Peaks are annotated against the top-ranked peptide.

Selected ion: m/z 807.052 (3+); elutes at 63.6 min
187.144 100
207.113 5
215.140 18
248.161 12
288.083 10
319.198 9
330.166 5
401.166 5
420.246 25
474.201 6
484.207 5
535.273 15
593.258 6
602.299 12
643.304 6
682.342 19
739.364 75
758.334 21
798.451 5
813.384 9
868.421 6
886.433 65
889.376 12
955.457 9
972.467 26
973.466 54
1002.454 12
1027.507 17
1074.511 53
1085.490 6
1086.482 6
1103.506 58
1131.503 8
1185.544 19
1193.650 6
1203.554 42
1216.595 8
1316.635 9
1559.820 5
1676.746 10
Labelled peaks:
  248.161 y(2)
  319.198 y(3)
  420.246 y(4)
  535.273 y(5)
  682.342 y(6)
  739.364 y(7)
  886.433 y(8)
  973.466 y(9)
  1074.511 y(10)
  1203.554 y(11)
  1316.635 y(12)
  1676.746 y(15)
  215.140 b(2)
  330.166 b(3)
  972.467 b(9)
  1103.506 b(10)
  1216.595 b(11)
  868.421 y(8)-18
  955.457 y(9)-18
  1185.544 y(11)-18
  484.207 b(5)-18
  1085.490 b(10)-18
  187.144 a(2)
  288.083 int. DGD
  401.166 int. IDGD
  474.201 int. NDMI
Call: TIDGDLKNDMIETSFGFDTATK (confidence 99%)
Mods: none
Formula: C104H163N25O39S
Calculated monoisotopic mass: 2418.1261 Da
Intensity explained: 84%
Cleavages seen: 15 of 21
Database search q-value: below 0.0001
Observed mass: 2418.134 Da
Residues the ladder does not order: T1-I2, G4-K7, N8-D9, T21-K22

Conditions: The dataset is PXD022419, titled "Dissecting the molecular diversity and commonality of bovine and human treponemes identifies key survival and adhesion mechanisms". Protein cleavage by trypsin. Instrument: Q Exactive.